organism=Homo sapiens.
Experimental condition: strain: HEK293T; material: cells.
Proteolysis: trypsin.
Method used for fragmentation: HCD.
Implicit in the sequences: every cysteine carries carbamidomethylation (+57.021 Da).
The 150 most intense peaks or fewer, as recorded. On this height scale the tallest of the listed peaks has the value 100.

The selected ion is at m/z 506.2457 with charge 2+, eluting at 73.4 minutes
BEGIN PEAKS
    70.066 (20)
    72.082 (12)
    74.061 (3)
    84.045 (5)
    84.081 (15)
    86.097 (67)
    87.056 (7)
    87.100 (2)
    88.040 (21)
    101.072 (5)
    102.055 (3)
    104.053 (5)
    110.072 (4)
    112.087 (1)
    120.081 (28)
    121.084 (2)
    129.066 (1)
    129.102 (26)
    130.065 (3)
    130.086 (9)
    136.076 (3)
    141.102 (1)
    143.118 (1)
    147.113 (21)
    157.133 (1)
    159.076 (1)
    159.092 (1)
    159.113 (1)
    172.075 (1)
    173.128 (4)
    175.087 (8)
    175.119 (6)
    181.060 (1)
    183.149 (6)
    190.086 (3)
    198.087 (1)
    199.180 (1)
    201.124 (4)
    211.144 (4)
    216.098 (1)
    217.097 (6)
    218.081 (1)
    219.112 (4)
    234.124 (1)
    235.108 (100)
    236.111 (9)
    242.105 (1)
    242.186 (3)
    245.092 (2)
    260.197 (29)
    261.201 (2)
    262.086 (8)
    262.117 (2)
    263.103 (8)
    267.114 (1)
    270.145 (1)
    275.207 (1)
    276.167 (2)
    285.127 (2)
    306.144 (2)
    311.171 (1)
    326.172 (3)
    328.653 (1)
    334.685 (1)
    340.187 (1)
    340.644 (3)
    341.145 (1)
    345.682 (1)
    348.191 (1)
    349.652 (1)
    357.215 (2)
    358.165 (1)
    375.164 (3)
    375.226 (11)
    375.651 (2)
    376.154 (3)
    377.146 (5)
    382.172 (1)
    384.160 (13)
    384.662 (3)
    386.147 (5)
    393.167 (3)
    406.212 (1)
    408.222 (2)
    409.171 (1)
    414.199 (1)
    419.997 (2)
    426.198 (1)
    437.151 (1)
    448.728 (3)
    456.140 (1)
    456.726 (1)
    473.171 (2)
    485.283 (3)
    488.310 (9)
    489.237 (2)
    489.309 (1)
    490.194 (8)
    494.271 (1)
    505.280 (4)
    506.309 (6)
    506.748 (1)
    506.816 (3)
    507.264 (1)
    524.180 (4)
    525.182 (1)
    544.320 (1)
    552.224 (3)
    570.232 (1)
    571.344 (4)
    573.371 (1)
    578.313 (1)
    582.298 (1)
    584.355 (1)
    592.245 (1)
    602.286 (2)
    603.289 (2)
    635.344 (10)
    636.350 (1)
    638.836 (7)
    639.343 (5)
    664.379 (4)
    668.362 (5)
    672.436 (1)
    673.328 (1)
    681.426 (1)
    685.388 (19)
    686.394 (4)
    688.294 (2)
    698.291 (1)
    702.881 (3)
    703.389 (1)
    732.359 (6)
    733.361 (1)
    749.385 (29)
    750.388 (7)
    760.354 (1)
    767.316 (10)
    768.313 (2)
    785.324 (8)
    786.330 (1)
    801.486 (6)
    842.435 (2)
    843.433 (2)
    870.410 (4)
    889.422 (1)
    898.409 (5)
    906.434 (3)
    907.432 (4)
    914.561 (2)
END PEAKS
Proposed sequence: DFNM[Oxidation]IDLK
Certainty: firm
Competing matches: none
Elemental formula: C44H70N10O15S | Theoretical neutral mass: 1010.4743 Da | Error: +2.5 ppm | Matched intensity: 63% | Source protein: DNA-directed RNA polymerase I subunit RPA1 (POLR1A, O95602) | Protein positions: 857-864 | Measured neutral mass: 1010.477 Da | Order taken from the database: none
Marked peaks:
mz,ion
147.113,y1+
260.197,y2+
375.226,y3+
488.310,y4+
635.344,y5+
749.385,y6+
448.728,y7++
263.103,b2+
377.146,b3+
524.180,b4+
129.102,y1-H2O+
130.086,y1-NH3+
242.186,y2-H2O+
357.215,y3-H2O+
571.344,y5-CH4SO+
685.388,y6-CH4SO+
732.359,y6-NH3+
245.092,b2-H2O+
688.294,b6-CH4SO+
88.040,a1+
235.108,a2+
234.124,int(FN-CO)
262.086,int(NM[Oxidation])
262.117,int(FN)
376.154,int(M[Oxidation]ID)
489.237,int(M[Oxidation]IDL)
490.194,int(NM[Oxidation]ID)
84.081,K-NH3 immonium
86.097,L/I immonium
87.056,N immonium
104.053,M immonium
120.081,F immonium
87.100,L/I immonium isotope
121.084,F immonium isotope
236.111,a2+ isotope
261.201,y2+ isotope
489.309,y4+ isotope
525.182,b4+ isotope
636.350,y5+ isotope
686.394,y6-CH4SO+ isotope
733.361,y6-NH3+ isotope
750.388,y6+ isotope